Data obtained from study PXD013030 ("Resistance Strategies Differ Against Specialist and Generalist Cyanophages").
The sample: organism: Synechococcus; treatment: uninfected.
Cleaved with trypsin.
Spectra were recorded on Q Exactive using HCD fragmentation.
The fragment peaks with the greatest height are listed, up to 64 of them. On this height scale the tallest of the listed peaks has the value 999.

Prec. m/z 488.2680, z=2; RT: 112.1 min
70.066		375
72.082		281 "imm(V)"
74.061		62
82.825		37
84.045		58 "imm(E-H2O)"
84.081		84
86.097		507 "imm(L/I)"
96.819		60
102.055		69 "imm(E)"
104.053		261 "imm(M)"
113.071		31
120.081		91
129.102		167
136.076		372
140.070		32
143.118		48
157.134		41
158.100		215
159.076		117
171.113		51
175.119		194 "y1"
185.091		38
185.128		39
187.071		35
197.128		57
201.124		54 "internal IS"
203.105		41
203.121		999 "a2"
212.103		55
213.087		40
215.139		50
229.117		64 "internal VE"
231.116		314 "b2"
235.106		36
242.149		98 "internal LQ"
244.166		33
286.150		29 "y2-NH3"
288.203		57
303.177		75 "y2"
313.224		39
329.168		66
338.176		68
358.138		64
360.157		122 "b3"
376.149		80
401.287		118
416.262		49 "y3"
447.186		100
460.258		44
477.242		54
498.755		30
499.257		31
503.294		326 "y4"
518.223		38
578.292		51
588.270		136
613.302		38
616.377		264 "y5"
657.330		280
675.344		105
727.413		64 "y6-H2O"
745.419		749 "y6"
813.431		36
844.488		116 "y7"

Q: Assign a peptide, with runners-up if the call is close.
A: MVEISLQR
Estimated probability: 99%

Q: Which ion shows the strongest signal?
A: m/z 203.121 is labelled a2, which refers to the first 2 residues (MV), charge 1+, minus CO.

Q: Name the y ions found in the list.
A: y1, y2, y3, y4, y5, y6 and y7.